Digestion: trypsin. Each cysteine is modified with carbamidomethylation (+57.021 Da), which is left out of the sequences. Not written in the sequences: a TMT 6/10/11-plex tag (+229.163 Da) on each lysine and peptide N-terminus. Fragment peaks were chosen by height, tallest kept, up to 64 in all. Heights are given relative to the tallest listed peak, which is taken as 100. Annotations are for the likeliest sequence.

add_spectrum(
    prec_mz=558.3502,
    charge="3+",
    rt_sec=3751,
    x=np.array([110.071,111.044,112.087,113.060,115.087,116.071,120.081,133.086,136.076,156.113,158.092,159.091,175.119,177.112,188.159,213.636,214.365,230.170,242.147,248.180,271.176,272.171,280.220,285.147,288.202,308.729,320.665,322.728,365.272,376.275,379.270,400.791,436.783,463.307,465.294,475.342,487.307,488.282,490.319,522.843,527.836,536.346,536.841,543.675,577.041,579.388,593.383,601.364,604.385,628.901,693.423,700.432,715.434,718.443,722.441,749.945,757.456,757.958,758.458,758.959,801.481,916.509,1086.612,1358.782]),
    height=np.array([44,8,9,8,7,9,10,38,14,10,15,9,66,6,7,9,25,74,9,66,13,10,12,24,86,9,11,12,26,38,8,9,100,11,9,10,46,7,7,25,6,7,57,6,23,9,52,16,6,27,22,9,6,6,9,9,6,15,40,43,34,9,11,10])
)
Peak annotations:
175.119 y1 +R
288.202 y2 +L
488.282 y4 +AE
601.364 y5 +L
700.432 y6 +V
801.481 y7 +T
916.509 y8 +D
1086.612 y10 +GI
322.728 b2(2+) +KG
379.270 b3(2+) +I
436.783 b4(2+) +D
487.307 b5(2+) +T
536.841 b6(2+) +V
593.383 b7(2+) +L
628.901 b8(2+) +A
693.423 b9(2+) +E
158.092 y1-17
271.176 y2-17
527.836 b6-18(2+)
112.087 R-17 immonium
230.170 tag ion
Ranked matches: {"KGIDTVLAELR": "99%"}
Molecular formula: C69[13C]8H135N17[15N]2O21
Theoretical neutral mass: 1672.0289 Da
Cleavages seen: 10 of 10
Residues whose order the peaks leave open: none